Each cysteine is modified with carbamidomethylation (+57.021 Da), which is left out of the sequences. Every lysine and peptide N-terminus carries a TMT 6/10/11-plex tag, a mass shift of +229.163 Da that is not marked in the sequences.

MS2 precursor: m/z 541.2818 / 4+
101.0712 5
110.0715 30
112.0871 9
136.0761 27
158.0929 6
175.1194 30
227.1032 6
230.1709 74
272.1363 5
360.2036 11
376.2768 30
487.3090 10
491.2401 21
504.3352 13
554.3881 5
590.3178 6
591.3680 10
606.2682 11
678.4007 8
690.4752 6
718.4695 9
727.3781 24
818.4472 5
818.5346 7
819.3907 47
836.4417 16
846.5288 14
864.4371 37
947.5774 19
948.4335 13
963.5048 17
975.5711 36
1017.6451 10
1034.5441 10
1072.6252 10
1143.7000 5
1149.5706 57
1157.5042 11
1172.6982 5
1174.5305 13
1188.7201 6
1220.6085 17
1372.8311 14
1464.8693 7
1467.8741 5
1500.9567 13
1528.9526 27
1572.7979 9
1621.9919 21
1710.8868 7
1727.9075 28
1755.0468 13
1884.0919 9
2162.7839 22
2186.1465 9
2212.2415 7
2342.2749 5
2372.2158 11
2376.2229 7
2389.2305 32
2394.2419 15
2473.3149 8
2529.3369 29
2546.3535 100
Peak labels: imm. Q 101.0712; imm. H 110.0715; imm. Y 136.0761; cleaved tag 230.1709; y1 376.2768; y2-17 487.3090; y2 504.3352; b3 590.3178; y3 591.3680; y4 678.4007; b4 727.3781; a5 836.4417; b5 864.4371; b6 963.5048; b7 1034.5441; b8 1149.5706; b9 1220.6085; y12 1572.7979
Top hit: CLSHHVADAYTSSQK, probability 0.99
Chemical formula: C87[13C]8H150N24[15N]2O29S; Theoretical neutral mass: 2161.0992 Da; Intensity explained: 36%; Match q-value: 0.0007; Protein match: Torsin-1A-interacting protein 2 (TOR1AIP2, Q8NFQ8); Species: Homo sapiens; Measured neutral mass: 2161.098 Da; Order not shown by the fragments: C1-S3, Y10-T11

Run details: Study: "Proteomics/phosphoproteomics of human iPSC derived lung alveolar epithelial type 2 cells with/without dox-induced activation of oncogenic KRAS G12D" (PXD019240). Organism of origin: Homo sapiens. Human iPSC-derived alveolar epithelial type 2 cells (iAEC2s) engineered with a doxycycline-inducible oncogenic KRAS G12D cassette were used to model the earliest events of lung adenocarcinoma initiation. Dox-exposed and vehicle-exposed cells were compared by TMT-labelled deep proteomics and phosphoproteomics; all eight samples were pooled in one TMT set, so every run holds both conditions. Recorded for this sample: strain: iPSC line with NKX2-1 GFP and SFTPC tdTomato reporters; material: iPSC-derived alveolar epithelial type 2 cells; genotype: doxycycline-inducible KRAS G12D in AAVS1; extract: whole proteome; tmt mix: doxycycline vs vehicle. Cleaved with trypsin. Mass spectrometer used: Q Exactive HF-X. The software merged each recognised isotope cluster into one peak at charge 1.